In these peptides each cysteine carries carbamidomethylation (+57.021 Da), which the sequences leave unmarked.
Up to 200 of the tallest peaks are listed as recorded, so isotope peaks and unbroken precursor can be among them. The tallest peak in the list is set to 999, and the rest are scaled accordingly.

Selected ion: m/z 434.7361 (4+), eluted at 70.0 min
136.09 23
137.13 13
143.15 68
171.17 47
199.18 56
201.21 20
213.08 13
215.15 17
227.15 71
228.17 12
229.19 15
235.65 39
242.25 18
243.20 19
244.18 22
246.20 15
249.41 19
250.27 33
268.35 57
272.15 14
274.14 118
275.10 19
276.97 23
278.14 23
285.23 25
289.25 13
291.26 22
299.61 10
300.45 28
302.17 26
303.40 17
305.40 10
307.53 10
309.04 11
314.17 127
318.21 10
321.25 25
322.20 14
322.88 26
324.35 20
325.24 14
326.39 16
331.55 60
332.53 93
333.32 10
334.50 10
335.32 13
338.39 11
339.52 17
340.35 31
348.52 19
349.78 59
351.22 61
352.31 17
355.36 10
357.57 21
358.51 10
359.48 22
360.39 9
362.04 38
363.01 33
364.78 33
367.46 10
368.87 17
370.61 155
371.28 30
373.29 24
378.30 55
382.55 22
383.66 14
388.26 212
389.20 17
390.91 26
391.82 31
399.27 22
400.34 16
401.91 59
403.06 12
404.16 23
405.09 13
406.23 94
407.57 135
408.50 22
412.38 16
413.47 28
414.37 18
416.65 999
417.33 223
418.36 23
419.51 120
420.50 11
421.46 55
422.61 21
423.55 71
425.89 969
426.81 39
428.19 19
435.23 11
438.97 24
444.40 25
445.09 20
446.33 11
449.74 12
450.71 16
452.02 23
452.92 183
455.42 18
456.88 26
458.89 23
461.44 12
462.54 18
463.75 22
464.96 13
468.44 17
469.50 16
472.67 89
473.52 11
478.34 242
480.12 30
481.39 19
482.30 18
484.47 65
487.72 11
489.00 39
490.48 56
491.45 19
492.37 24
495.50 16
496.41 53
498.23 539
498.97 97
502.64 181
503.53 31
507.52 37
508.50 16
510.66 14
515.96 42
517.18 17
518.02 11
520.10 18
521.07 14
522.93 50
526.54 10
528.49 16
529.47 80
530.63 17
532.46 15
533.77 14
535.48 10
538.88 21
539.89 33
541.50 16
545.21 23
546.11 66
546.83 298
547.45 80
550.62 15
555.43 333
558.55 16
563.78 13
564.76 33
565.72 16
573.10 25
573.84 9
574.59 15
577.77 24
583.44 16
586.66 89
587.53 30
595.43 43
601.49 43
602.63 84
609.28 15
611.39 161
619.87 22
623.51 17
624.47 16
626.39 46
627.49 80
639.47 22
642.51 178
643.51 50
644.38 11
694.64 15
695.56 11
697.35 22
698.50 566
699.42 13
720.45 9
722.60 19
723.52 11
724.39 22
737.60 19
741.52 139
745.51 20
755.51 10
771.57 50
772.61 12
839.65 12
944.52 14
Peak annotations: 416.65 (y7^2) | 498.23 (b4 or y8^2) | 555.43 (y9^2) | 388.26 (y6^2) | 452.92 (b7^2) | 370.61 (y9^3) | 741.52 (b6) | 314.17 (b5^2) | 274.14 (y4^2) | 332.53 (y8^3) | 627.49 (b5) | 351.22 (b3) | 250.27 (b2) | 321.25 (y2) | 136.09 (immonium Y) | 352.31 (b3 M+1)
Ranked matches:
1) K[Label:13C(6)15N(2)]LTFENYGLDPEK[Label:13C(6)15N(2)]R[Label:13C(6)15N(4)], 99%
PTMs: a heavy SILAC label on K1, a heavy SILAC label on K13 and a heavy SILAC label on R14
Formula: C59[13C]18H120N12[15N]8O24
Calculated mass: 1734.9151 Da
Bonds covered: 8 of 13
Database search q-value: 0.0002
Source protein: Transketolase (tkt, P66962)
Taxon: Staphylococcus aureus
Observed mass: 1734.915 Da
Order not fixed by the main ion series: K1-L2, F4-E5, L9-D10, P11-E12, K13-R14

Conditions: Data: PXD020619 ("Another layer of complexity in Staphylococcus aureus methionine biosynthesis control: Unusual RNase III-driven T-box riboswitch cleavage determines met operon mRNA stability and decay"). Species of origin: Staphylococcus aureus subsp. aureus str. Newman. The proteins underwent trypsin digestion. Precursor fragmentation: CID. Expect fragment mass errors of up to 0.5 m/z.